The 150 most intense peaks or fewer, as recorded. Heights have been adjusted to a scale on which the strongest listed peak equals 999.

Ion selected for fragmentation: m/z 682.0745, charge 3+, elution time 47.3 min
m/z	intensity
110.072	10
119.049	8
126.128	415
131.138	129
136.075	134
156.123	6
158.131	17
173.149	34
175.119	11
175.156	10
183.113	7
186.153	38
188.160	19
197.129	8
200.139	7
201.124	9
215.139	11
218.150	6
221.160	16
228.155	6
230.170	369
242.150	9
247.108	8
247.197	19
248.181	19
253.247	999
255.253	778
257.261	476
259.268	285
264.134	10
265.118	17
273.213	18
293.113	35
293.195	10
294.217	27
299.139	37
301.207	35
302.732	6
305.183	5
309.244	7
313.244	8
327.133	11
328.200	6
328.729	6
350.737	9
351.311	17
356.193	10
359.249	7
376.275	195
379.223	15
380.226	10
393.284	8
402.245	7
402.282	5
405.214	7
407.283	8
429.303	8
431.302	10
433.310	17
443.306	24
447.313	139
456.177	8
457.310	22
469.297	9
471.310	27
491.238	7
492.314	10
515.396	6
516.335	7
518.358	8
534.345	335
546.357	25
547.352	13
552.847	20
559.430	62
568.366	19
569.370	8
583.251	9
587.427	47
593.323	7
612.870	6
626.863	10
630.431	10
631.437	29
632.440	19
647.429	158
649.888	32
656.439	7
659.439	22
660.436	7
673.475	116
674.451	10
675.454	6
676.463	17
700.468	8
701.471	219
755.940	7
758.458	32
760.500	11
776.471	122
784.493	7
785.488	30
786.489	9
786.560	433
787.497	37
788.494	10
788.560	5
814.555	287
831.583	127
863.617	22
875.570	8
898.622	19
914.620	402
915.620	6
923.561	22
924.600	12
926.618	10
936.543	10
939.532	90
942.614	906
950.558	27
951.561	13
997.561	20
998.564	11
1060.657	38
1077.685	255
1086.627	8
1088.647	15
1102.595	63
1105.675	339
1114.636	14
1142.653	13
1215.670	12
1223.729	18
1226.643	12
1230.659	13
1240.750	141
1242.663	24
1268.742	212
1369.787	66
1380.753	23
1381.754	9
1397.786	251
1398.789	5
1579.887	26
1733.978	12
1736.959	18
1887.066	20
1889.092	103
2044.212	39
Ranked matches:
1) [TMT6plex]-K[TMT6plex]NLQYYEISAK[TMT6plex]: high
PTMs: a TMT 6/10/11-plex tag on the N-terminus, a TMT 6/10/11-plex tag on K1 and a TMT 6/10/11-plex tag on K11; Bonds covered: 10 of 10; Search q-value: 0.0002; Neutral mass: 2043.202 Da; Residues the ladder does not order: none
Interpreted peaks: 126.13 = reporter ion | 131.14 = reporter ion | 136.08 = Imm-Y | 183.11 = IS-H2O internal | 201.12 = IS internal | 230.17 = intact tag | 242.15 = LQ internal | 265.12 = YE-CO internal | 293.11 = YE internal | 294.22 = b1(2+) | 299.14 = YY-CO internal | 327.13 = YY internal | 356.19 = NLQ internal | 359.25 = y1-NH3 | 376.28 = y1 | 405.21 = LQY internal | 429.30 = y2-H2O | 447.31 = y2 | 456.18 = YYE internal | 516.34 = y3-H2O | 534.35 = y3 | 559.43 = a1 | 587.43 = b1 | 647.43 = y4 | 673.48 = a2 | 701.47 = b2 | 755.94 = b8(2+) | 758.46 = y5-H2O | 776.47 = y5 | 786.56 = a3 | 814.56 = b3 | 914.62 = a4 | 915.62 = a4+i | 924.60 = b4-H2O | 939.53 = y6 | 942.61 = b4 | 1077.69 = a5 | 1088.65 = b5-NH3 | 1102.60 = y7 | 1105.68 = b5 | 1230.66 = y8 | 1240.75 = a6 | 1268.74 = b6 | 1369.79 = a7 | 1380.75 = b7-NH3 | 1381.75 = b7-NH3+i | 1397.79 = b7 | 1398.79 = b7+i | 1579.89 = b9-H2O | 2044.21 = precursor

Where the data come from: Organism(s): Lathyrus oleraceus subsp. oleraceus. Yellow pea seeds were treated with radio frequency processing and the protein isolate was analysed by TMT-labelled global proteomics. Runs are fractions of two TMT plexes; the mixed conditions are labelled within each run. The sample: material: seed protein isolate. enzyme=trypsin. Instrument for these spectra: Q Exactive.